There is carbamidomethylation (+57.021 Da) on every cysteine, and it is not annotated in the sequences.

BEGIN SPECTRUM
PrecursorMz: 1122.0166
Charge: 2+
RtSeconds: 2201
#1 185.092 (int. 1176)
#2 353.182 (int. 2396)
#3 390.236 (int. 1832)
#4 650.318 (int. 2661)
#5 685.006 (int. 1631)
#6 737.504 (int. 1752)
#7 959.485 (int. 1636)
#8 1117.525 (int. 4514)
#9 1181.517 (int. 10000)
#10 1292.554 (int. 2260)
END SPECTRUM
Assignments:
* 185.09 = b2
* 353.18 = b4-H2O
* 390.24 = y4
* 650.32 = y6
* 1117.53 = y11-CH4SO
* 1181.52 = y11
* 1292.55 = y12-NH3
Suggested sequence: SPSVATYDLQPEM(ox)SAMEVGSK
Probability: 55%
Not ruled out: nothing close

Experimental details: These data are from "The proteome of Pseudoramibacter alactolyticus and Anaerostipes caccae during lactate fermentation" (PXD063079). Species listed for the study: Anaerostipes caccae and Pseudoramibacter alactolyticus. Experimental condition: material: cells; time: mid-exponential phase. Cleaved with trypsin. How were the spectra acquired? On Q Exactive, using HCD.